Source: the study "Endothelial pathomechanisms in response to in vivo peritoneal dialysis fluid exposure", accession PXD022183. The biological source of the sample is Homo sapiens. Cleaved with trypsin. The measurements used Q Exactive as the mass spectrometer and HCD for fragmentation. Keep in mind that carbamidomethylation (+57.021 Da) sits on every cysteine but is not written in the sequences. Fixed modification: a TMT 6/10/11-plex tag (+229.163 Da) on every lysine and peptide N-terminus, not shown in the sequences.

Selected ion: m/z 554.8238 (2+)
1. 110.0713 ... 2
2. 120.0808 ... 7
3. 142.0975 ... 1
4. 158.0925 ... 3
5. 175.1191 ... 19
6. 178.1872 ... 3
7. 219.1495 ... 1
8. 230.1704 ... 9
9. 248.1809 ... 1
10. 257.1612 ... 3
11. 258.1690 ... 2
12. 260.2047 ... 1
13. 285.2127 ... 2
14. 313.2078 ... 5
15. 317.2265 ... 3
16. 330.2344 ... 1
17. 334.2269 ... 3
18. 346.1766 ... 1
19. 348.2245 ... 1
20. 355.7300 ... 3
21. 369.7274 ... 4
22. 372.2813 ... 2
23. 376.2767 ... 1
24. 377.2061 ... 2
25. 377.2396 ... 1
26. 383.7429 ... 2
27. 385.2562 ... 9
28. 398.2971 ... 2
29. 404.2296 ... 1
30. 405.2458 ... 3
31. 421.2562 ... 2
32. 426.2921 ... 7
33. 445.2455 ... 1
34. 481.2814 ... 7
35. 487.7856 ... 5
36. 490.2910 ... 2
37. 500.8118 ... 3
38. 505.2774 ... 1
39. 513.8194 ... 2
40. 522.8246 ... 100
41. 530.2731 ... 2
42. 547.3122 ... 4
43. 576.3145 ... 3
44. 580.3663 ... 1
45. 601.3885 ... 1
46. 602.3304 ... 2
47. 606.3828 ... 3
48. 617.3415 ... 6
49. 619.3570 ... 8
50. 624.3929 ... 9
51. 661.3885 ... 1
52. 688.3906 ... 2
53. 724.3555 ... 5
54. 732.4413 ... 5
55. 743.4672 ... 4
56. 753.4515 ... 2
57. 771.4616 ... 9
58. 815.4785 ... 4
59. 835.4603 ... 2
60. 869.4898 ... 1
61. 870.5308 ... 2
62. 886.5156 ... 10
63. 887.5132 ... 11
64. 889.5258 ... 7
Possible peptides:
  M[Oxidation]LPTFVR [0.99]
PTMs: oxidation on M1
Calculated mass: 1107.6313 Da
Precursor mass error: +1.5 ppm
Explained intensity: 59%
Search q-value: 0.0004
Measured neutral mass: 1107.633 Da
Order not fixed by the main ion series: P3-T4
Ion assignments:
1. 110.0713 ... 2 [unknown]
2. 120.0808 ... 7 [imm. F]
3. 142.0975 ... 1 [unknown]
4. 158.0925 ... 3 [y1-NH3]
5. 175.1191 ... 19 [y1]
6. 178.1872 ... 3 [unknown]
7. 219.1495 ... 1 [unknown]
8. 230.1704 ... 9 [whole tag]
9. 248.1809 ... 1 [unknown]
10. 257.1612 ... 3 [y2-NH3]
11. 258.1690 ... 2 [unknown]
12. 260.2047 ... 1 [unknown]
13. 285.2127 ... 2 [unknown]
14. 313.2078 ... 5 [unknown]
15. 317.2265 ... 3 [unknown]
16. 330.2344 ... 1 [unknown]
17. 334.2269 ... 3 [unknown]
18. 346.1766 ... 1 [unknown]
19. 348.2245 ... 1 [unknown]
20. 355.7300 ... 3 [unknown]
21. 369.7274 ... 4 [unknown]
22. 372.2813 ... 2 [unknown]
23. 376.2767 ... 1 [unknown]
24. 377.2061 ... 2 [b1]
25. 377.2396 ... 1 [unknown]
26. 383.7429 ... 2 [unknown]
27. 385.2562 ... 9 [unknown]
28. 398.2971 ... 2 [unknown]
29. 404.2296 ... 1 [y3-NH3]
30. 405.2458 ... 3 [unknown]
31. 421.2562 ... 2 [y3]
32. 426.2921 ... 7 [b2-CH4SO]
33. 445.2455 ... 1 [unknown]
34. 481.2814 ... 7 [unknown]
35. 487.7856 ... 5 [unknown]
36. 490.2910 ... 2 [b2]
37. 500.8118 ... 3 [unknown]
38. 505.2774 ... 1 [y4-NH3]
39. 513.8194 ... 2 [unknown]
40. 522.8246 ... 100 [parent-CH4SO^2]
41. 530.2731 ... 2 [unknown]
42. 547.3122 ... 4 [unknown]
43. 576.3145 ... 3 [unknown]
44. 580.3663 ... 1 [unknown]
45. 601.3885 ... 1 [unknown]
46. 602.3304 ... 2 [y5-NH3]
47. 606.3828 ... 3 [unknown]
48. 617.3415 ... 6 [unknown]
49. 619.3570 ... 8 [y5]
50. 624.3929 ... 9 [b4-CH4SO]
51. 661.3885 ... 1 [unknown]
52. 688.3906 ... 2 [b4]
53. 724.3555 ... 5 [unknown]
54. 732.4413 ... 5 [y6]
55. 743.4672 ... 4 [unknown]
56. 753.4515 ... 2 [unknown]
57. 771.4616 ... 9 [b5-CH4SO]
58. 815.4785 ... 4 [unknown]
59. 835.4603 ... 2 [b5]
60. 869.4898 ... 1 [unknown]
61. 870.5308 ... 2 [b6-CH4SO]
62. 886.5156 ... 10 [unknown]
63. 887.5132 ... 11 [unknown]
64. 889.5258 ... 7 [unknown]